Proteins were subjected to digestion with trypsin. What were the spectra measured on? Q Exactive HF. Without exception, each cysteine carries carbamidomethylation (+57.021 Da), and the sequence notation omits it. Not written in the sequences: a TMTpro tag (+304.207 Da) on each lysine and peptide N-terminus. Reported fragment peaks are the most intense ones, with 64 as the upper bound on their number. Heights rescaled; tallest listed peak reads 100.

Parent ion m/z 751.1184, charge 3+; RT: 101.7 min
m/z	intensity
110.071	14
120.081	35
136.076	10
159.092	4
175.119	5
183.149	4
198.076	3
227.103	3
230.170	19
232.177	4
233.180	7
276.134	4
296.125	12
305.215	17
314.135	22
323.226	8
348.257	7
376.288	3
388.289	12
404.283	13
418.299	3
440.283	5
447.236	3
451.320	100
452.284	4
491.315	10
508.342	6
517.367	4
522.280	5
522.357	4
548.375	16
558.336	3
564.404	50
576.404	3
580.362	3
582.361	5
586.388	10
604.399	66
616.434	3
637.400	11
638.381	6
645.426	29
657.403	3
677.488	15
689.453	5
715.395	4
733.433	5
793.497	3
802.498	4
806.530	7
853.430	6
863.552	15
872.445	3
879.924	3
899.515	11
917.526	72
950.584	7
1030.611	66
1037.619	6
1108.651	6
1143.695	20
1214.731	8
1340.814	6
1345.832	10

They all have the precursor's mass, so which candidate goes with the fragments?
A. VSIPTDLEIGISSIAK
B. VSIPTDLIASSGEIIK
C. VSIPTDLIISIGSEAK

Result: B, VSIPTDLIASSGEIIK. Totals of matched b and y ions: 8 for A, 16 for B and 10 for C.

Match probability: 0.99
Assigned peaks:
* 296.125 = int PTD-H2O
* 305.215 = whole tag
* 314.135 = int PTD
* 376.288 = a1
* 404.283 = b1
* 451.320 = y1
* 491.315 = b2
* 564.404 = y2
* 576.404 = a3
* 586.388 = b3-H2O
* 604.399 = b3
* 677.488 = y3
* 802.498 = b5
* 806.530 = y4
* 863.552 = y5
* 899.515 = b6-H2O
* 917.526 = b6
* 950.584 = y6
* 1030.611 = b7
* 1037.619 = y7
* 1108.651 = y8
* 1143.695 = b8
* 1214.731 = b9